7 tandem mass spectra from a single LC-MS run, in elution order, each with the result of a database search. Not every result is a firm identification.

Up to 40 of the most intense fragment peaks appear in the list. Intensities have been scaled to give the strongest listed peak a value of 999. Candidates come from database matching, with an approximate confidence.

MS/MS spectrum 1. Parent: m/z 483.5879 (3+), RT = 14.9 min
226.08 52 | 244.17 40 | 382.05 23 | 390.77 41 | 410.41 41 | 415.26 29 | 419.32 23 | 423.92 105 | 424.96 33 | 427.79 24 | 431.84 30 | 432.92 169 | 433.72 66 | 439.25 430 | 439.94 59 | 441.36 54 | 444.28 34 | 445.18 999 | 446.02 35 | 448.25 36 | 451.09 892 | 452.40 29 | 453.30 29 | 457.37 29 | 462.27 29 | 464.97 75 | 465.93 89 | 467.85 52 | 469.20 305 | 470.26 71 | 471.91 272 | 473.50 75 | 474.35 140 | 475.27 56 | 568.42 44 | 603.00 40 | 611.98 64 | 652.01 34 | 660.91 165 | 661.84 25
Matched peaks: 244.17 = y2, 469.20 = y4, 660.91 = y12++, 603.00 = b12-H3PO4++, 451.09 = prec-H3PO4+++, 470.26 = y4 M+1
Top hit: KGKPSS[Phospho]DTVPKPK, 0.40; else KGKPS[Phospho]SDTVPKPK, 0.35
Same sequence; the site is what is uncertain.

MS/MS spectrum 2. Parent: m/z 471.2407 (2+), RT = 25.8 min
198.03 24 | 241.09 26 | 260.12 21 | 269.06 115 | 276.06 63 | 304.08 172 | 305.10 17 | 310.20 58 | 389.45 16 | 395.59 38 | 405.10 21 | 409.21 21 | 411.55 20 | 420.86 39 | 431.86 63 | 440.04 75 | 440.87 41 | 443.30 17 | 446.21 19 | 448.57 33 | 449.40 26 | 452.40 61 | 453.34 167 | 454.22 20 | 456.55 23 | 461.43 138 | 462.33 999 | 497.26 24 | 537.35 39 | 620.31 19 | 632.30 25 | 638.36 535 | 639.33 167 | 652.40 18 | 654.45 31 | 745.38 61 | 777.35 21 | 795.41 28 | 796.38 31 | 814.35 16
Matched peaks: no ion series assigned
Top hit: none found

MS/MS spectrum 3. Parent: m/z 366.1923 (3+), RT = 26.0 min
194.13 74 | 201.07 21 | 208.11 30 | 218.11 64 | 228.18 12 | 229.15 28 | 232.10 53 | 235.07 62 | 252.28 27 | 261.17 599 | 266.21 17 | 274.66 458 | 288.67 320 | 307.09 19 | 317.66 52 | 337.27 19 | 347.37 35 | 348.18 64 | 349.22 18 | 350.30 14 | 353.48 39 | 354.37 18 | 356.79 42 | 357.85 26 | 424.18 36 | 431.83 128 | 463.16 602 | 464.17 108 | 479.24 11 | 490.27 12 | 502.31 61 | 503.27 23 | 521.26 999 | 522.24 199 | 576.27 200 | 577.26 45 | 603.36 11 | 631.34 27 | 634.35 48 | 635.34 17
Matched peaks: 521.26 = y5, 261.17 = y5++, 634.35 = y6, 317.66 = y6++, 431.83 = y8++, 235.07 = b2, 348.18 = b3, 463.16 = b4, 576.27 = b5, 288.67 = b5++, 424.18 = b8++, 464.17 = b4 M+1, 522.24 = y5 M+1, 577.26 = b5 M+1, 635.34 = y6 M+1
Top hit: SFLDLALSCK, 0.90
Precursor mass error: -7.6 ppm
Bonds covered: 5 of 9
Protein match: Phospholipid-transporting ATPase IB (ATP8A2, Q9NTI2)
Species: Homo sapiens

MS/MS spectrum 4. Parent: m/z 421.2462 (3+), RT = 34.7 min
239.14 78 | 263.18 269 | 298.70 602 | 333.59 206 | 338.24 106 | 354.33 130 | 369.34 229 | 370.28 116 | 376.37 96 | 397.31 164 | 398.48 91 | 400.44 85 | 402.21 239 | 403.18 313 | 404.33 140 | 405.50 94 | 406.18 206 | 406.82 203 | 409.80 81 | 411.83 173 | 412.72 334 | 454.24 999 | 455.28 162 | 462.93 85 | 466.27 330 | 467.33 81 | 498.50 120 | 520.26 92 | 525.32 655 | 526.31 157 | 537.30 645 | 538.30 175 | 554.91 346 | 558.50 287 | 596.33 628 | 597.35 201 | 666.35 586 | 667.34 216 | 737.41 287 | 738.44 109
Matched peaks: 666.35 = y5, 333.59 = y5++, 737.41 = y6, 525.32 = b5, 263.18 = b5++, 596.33 = b6, 558.50 = b10++, 298.70 = b6++ or y7+++, 369.34 = b4 or y6++, 526.31 = b5 M+1, 597.35 = b6 M+1, 667.34 = y5 M+1, 738.44 = y6 M+1
Top hit: IALARAVYQEK, 0.70

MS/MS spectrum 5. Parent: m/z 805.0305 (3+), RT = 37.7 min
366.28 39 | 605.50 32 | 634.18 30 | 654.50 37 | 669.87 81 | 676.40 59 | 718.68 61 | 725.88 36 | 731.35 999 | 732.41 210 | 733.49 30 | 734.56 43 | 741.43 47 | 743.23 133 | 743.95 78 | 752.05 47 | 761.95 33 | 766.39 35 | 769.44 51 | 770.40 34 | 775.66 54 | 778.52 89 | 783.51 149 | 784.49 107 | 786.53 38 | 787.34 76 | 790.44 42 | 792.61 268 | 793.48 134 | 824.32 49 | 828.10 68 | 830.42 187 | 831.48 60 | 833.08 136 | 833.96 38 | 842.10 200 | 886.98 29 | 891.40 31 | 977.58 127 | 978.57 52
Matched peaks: 634.18 = y6, 731.35 = y7, 830.42 = y8, 977.58 = y9, 761.95 = y14++, 676.40 = b6, 891.40 = b8, 654.50 = b12++, 792.61 = b14++, 842.10 = b15++, 605.50 = b12-H3PO4++, 669.87 = b13-H3PO4++, 743.23 = b14-H3PO4++, 783.51 = b14-H2O++, 833.08 = b15-H2O++, 732.41 = y7 M+1, 831.48 = y8 M+1, 978.57 = y9 M+1
Top hit: VKAS[Phospho]PITNDGEDEFVPSDGLDK, 0.90
Precursor mass error: -1.5 ppm
Bonds covered: 7 of 21
Protein match: DNA topoisomerase 2-beta (TOP2B, Q02880)
Species: Homo sapiens

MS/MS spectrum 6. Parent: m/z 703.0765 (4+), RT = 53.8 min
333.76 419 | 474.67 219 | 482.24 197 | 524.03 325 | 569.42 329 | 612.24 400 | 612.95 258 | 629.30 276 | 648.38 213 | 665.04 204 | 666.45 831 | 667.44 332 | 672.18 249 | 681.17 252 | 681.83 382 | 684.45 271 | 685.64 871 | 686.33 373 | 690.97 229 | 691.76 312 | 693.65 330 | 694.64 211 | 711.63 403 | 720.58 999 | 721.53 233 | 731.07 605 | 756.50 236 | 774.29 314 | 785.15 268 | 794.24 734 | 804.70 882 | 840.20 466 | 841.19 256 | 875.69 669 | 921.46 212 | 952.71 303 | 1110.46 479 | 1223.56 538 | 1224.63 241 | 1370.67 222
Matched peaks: 569.42 = y5, 666.45 = y6, 333.76 = y6++, 672.18 = y12++, 720.58 = y13++, 794.24 = y14++, 1110.46 = b10, 1223.56 = b11, 1370.67 = b12, 685.64 = b12++, 648.38 = y6-H2O, 785.15 = y14-H2O++, 667.44 = y6 M+1, 1224.63 = b11 M+1
Top hit: TSFDQDSDVDIFPSDFPTEPPSLPR, 0.90
Precursor mass error: +0.1 ppm
Bonds covered: 6 of 24
Protein match: DNA topoisomerase 2-beta (TOP2B, Q02880)
Species: Homo sapiens

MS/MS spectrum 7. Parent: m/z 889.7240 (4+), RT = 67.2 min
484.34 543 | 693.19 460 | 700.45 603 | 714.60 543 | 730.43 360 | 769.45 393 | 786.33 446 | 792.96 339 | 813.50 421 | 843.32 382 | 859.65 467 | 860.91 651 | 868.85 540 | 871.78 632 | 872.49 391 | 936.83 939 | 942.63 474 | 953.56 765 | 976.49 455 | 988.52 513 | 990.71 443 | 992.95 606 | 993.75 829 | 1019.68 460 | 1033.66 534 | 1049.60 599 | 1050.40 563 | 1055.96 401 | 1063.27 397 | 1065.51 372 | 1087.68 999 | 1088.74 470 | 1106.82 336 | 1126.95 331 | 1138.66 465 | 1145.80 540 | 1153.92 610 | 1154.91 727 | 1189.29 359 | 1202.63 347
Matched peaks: 484.34 = y4, 700.45 = y6, 813.50 = y7, 942.63 = y8, 936.83 = b18++, 1049.60 = b20++, 1106.82 = b21++, 992.95 = y18++ or b19++
Top hit: GTIEELAPNQYVISGEVAILNSTTIEISELPVR, 0.90
Precursor mass error: -1.4 ppm
Bonds covered: 7 of 32
Protein match: DNA topoisomerase 2-alpha (TOP2A, P11388)
Species: Homo sapiens

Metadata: Origin (species): Homo sapiens. Experimental condition: strain: HEK293 (protein source); material: recombinant deubiquitinated TOP2B protein, gel band; treatment: none (ERK storage buffer); method: nano C18 LC-MS/MS, LTQ-Orbitrap Velos Pro, CID top-10. Proteins were proteolysed with trypsin. Note that fragmentation was by CID. Fragments were measured at unit resolution, so match them within 0.5 m/z.